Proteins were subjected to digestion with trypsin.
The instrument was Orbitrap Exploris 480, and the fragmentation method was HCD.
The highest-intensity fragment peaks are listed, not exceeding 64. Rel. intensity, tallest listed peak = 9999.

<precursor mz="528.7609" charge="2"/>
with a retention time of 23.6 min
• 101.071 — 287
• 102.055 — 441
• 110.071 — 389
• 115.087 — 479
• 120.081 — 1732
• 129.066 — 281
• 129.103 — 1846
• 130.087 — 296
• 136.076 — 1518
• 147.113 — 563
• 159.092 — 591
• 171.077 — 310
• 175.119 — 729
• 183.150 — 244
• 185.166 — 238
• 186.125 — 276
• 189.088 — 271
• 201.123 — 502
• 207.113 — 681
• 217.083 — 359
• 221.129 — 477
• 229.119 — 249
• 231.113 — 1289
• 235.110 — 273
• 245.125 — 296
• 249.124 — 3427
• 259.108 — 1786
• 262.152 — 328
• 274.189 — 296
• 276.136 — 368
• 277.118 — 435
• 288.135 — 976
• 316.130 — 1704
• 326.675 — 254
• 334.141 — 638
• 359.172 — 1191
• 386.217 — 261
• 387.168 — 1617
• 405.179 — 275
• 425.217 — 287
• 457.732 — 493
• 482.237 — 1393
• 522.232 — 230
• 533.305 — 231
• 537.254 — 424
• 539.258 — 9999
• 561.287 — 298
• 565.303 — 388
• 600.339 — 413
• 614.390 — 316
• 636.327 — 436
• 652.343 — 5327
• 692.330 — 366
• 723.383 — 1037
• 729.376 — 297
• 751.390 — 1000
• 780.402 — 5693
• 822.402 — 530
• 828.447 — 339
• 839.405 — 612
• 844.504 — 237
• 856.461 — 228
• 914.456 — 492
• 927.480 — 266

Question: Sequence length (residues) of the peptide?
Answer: 10 residues long.

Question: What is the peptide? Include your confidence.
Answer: EFGALGGYSR
Estimated confidence: 99%
Close rivals: none in contention

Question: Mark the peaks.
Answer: 539.258 [y5]; 780.402 [y8]; 652.343 [y6]; 249.124 [a2]; 259.108 [b2-18]; 120.081 [immonium F]; 316.130 [b3-18]; 387.168 [b4-18]; 136.076 [immonium Y]; 482.237 [y4]; 723.383 [y7]; 175.119 [y1]; 334.141 [b3]; 102.055 [a1]; 277.118 [b2]; 276.136 [internal-FGA]; 262.152 [y2]; 245.125 [y2-17]; 101.071 [internal-GA-28]; 425.217 [y3]; 129.066 [internal-GA]; 405.179 [b4]; 326.675 [y6^2]; 522.232 [y5-17]

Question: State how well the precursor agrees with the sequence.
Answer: The m/z calculates to 528.7591, so the error is +3.4 ppm.

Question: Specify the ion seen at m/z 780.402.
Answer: m/z 780.402 corresponds to y8, i.e. the last 8 residues (GALGGYSR), charge 1+.

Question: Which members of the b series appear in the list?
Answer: b2, b3 and b4.

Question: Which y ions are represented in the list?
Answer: y1, y2, y3, y4, y5, y6, y7 and y8.